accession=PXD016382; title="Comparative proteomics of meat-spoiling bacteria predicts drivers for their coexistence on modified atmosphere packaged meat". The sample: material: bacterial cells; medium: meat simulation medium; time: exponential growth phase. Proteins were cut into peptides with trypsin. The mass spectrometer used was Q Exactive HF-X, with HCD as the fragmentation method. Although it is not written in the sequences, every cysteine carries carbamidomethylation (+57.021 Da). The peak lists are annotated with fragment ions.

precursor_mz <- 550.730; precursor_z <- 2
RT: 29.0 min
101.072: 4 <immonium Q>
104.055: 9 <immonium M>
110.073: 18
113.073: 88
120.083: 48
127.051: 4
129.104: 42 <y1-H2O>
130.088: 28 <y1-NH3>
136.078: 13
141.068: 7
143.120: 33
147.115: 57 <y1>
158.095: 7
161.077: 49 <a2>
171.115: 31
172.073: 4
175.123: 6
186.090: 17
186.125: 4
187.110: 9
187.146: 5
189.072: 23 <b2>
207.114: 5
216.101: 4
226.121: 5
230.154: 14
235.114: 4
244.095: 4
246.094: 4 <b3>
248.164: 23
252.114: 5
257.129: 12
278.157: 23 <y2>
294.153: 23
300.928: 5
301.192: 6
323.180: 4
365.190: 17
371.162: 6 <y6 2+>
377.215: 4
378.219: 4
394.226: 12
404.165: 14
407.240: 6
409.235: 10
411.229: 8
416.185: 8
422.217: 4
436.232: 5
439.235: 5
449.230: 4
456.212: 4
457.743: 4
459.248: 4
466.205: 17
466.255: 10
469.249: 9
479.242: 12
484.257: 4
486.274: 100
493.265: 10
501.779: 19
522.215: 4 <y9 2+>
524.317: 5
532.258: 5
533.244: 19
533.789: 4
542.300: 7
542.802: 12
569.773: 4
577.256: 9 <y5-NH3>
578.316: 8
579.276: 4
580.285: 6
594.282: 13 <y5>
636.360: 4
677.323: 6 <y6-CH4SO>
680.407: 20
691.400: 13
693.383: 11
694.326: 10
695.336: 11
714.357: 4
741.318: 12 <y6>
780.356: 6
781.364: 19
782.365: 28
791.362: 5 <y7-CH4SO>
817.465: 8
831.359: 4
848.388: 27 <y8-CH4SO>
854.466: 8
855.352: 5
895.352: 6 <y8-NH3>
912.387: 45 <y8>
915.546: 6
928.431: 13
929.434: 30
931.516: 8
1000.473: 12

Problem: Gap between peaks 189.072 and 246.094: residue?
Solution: Observed 57.022, residue mass 57.021, matched to glycine (G).

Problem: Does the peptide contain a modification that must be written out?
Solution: Yes, it carries oxidation on M5.

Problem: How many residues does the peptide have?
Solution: Number of residues: 10.

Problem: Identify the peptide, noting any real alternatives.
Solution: GMGNM[+15.9949]QGMMK
How sure: 99%
Lower-ranked matches: -

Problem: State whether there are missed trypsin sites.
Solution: None present.

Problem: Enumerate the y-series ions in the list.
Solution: y1, y2, y5, y6, y8 and y9.

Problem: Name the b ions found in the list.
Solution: b2 and b3.

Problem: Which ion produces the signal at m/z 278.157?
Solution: The identity of the m/z 278.157 peak is y2: the last 2 residues (MK), charge 1+.